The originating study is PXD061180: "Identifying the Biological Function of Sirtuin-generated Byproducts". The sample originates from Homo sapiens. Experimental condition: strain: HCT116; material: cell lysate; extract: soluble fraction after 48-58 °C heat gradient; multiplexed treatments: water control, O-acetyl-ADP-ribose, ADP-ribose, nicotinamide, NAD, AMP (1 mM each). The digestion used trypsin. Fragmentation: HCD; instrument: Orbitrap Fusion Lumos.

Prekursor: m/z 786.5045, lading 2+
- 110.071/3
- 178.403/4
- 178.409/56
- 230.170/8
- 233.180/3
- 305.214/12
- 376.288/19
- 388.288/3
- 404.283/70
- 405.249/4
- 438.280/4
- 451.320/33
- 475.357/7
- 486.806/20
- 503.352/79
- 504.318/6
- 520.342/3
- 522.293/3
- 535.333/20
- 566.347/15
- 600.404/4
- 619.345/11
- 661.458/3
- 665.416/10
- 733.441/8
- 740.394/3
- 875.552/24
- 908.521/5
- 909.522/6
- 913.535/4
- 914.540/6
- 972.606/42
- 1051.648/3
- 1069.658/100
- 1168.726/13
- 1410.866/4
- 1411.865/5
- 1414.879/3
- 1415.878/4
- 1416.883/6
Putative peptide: [TMTpro]-VVPPPLVDK[TMTpro] - firm
Calculated mass: 1570.9944 Da
Cleavages seen: 7 of 8
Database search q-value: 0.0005
Protein match: PDZ domain-containing protein 8 (PDZD8, Q8NEN9)
Observed mass: 1570.994 Da
Peak annotations:
- 110.071/3 (?)
- 178.403/4 (?)
- 178.409/56 (?)
- 230.170/8 (?)
- 233.180/3 (?)
- 305.214/12 (whole tag)
- 376.288/19 (a1)
- 388.288/3 (?)
- 404.283/70 (b1)
- 405.249/4 (int. PPPL)
- 438.280/4 (y5^2)
- 451.320/33 (y1)
- 475.357/7 (a2)
- 486.806/20 (y6^2)
- 503.352/79 (b2)
- 504.318/6 (int. PPPLV)
- 520.342/3 (?)
- 522.293/3 (int. PPLVD)
- 535.333/20 (y7^2)
- 566.347/15 (y2)
- 600.404/4 (b3)
- 619.345/11 (int. PPPLVD)
- 661.458/3 (?)
- 665.416/10 (y3)
- 733.441/8 (?)
- 740.394/3 (?)
- 875.552/24 (y5)
- 908.521/5 (?)
- 909.522/6 (?)
- 913.535/4 (?)
- 914.540/6 (?)
- 972.606/42 (y6)
- 1051.648/3 (y7-H2O)
- 1069.658/100 (y7)
- 1168.726/13 (y8)
- 1410.866/4 (?)
- 1411.865/5 (?)
- 1414.879/3 (?)
- 1415.878/4 (?)
- 1416.883/6 (?)